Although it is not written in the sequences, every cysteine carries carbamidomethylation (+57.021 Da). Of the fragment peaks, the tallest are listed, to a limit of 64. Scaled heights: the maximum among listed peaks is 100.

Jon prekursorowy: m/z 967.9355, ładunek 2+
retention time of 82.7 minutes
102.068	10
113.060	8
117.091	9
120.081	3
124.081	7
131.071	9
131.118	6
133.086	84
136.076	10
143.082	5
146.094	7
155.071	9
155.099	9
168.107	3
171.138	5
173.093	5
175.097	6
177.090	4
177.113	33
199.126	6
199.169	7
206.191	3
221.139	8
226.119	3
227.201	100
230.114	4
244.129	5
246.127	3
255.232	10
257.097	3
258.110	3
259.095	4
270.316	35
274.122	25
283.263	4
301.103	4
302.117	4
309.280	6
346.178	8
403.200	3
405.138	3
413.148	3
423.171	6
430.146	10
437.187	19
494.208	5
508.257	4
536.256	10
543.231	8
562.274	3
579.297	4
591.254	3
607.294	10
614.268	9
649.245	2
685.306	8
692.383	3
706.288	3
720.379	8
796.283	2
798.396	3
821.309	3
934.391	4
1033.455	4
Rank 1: LCYVALDFEQEM[Oxidation]ATAAS 80% / anything else 20%
Measured neutral mass: 1933.856 Da
Explained peaks: 177.090 -> y2 +AS, 274.122 -> b2 +LC, 437.187 -> b3 +Y, 536.256 -> b4 +V, 607.294 -> b5 +A, 720.379 -> b6 +L, 230.114 -> y3-H2O, 246.127 -> a2, 579.297 -> a5, 692.383 -> a6, 120.081 -> imm(F), 136.076 -> imm(Y)

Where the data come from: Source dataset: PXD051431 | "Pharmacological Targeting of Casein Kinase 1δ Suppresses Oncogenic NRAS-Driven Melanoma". Sample: Homo sapiens. Enzyme: trypsin. Fragmentation was carried out by HCD, with Q Exactive as the instrument.